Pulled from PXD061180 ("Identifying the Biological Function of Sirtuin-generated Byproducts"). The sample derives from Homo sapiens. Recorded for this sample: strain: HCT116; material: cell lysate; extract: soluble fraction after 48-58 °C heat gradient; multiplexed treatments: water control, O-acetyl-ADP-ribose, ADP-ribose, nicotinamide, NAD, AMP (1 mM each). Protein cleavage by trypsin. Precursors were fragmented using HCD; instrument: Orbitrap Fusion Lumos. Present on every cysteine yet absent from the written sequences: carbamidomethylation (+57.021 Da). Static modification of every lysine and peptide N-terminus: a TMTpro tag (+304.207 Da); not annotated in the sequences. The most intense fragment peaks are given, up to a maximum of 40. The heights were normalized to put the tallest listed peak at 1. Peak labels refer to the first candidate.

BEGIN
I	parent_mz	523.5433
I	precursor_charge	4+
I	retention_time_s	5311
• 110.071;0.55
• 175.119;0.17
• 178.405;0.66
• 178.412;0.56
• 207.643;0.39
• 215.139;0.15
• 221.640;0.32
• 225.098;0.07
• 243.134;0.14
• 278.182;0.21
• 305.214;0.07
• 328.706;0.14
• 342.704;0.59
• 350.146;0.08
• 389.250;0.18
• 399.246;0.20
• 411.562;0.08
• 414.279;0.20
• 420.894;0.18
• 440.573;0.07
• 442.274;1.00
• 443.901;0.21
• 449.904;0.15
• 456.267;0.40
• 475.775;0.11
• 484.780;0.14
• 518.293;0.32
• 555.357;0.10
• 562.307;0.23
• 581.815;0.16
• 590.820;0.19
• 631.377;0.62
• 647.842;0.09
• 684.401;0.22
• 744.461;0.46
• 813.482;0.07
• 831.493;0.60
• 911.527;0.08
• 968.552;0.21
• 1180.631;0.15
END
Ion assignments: 175.119: y1 +R; 389.250: y3 +TL; 518.293: y4 +E; 631.377: y5 +I; 744.461: y6 +I; 831.493: y7 +S; 968.552: y8 +H; 484.780: y8++; 1180.631: y10 +PD; 590.820: y10++; 647.842: y11++ +N; 442.274: b1 +H; 221.640: b1++; 555.357: b2 +L; 278.182: b2++; 684.401: b3 +E; 342.704: b3++; 399.246: b4++ +I; 911.527: b5 +N; 456.267: b5++; 562.307: b7++ +PD; 420.894: b8+++ +H; 449.904: b9+++ +S; 813.482: y7-H2O; 475.775: y8-H2O++; 581.815: y10-H2O++; 414.279: a1; 215.139: int. TL; 225.098: int. HS; 243.134: int. LE; 350.146: int. PDH; 110.071: immonium H; 305.214: cleaved tag
Peptide matches:
1) HLEINPDHSIIETLR 99%
Monoisotopic mass: 2090.1445 Da; Error: -0.2 ppm; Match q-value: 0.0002; Organism: Homo sapiens